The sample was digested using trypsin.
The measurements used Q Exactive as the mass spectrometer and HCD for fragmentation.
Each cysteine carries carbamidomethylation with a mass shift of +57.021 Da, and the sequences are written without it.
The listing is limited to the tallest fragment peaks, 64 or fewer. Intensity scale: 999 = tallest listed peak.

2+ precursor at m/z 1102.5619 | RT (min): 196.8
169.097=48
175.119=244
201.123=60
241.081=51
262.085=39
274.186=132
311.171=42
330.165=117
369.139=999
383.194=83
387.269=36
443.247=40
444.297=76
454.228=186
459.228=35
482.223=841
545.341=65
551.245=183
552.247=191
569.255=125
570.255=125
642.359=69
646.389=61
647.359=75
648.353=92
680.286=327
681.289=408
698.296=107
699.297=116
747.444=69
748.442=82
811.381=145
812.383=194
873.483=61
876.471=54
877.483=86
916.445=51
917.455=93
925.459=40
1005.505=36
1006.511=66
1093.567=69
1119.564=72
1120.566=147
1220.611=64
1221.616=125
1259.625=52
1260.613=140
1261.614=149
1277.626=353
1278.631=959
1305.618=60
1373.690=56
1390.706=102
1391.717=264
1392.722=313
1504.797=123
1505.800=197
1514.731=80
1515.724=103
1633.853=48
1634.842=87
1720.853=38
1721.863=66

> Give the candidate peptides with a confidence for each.
  QDQLSELIGTNEETTTGIVR - 0.90

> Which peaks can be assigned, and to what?
y1 at 175.119, y2 at 274.186, y3 at 387.269, y4 at 444.297, y5 at 545.341, y6 at 646.389, y7 at 747.444, y8 at 876.471, y9 at 1005.505, parent-H2O^2 at 1093.567, y10 at 1119.564, y11 at 1220.611, y12-H2O at 1259.625, y12-NH3 at 1260.613, y12-NH3 13C at 1261.614, y12 at 1277.626, y13-NH3 at 1373.690, y13 at 1390.706

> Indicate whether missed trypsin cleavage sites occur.
Zero.

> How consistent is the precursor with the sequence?
Error in ppm: +5.6 (calculated m/z 1102.5557).

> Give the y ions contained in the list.
y1, y2, y3, y4, y5, y6, y7, y8, y9, y10, y11, y12 and y13.